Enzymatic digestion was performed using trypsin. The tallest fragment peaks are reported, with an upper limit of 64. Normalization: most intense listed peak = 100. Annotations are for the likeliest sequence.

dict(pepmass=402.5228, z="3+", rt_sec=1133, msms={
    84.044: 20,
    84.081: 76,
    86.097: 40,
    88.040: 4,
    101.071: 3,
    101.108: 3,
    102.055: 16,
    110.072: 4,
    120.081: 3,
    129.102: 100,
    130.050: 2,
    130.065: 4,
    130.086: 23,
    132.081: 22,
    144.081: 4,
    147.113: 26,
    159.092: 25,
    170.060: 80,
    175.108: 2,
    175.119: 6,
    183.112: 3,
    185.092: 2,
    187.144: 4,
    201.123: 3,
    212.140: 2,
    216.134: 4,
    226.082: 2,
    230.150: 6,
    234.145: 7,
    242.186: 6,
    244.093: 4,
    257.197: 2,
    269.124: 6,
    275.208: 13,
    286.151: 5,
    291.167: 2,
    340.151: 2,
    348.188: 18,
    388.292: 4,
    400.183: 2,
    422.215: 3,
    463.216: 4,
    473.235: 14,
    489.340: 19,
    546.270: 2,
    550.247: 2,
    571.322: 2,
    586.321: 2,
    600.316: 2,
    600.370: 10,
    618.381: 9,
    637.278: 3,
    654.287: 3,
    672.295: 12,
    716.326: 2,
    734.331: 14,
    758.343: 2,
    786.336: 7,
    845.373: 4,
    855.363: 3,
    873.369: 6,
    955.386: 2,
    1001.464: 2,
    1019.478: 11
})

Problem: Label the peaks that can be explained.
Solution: 147.113 is y1 +K; 234.145 is y2 +S; 291.167 is y3 +G; 348.188 is y4 +G; 463.216 is y5 +D; 550.247 is y6 +S; 637.278 is y7 +S; 734.331 is y8 +P; 1019.478 is y10 +ER; 129.102 is y1-H2O; 130.086 is y1-NH3; 216.134 is y2-H2O; 716.326 is y8-H2O; 1001.464 is y10-H2O; 955.386 is b9-NH3; 84.044 is imm(E-H2O); 84.081 is imm(K-NH3); 88.040 is imm(D); 101.108 is imm(K); 102.055 is imm(E); 159.092 is imm(W)

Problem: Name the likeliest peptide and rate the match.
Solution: WERPSSDGGSK (confidence 0.99)
Probable second peptide in the scan: TKQDLETLKK [z=3] - 230.150 is b2; 275.208 is y2; 388.292 is y3; 473.235 is b4; 489.340 is y4; 586.321 is b5; 618.381 is y5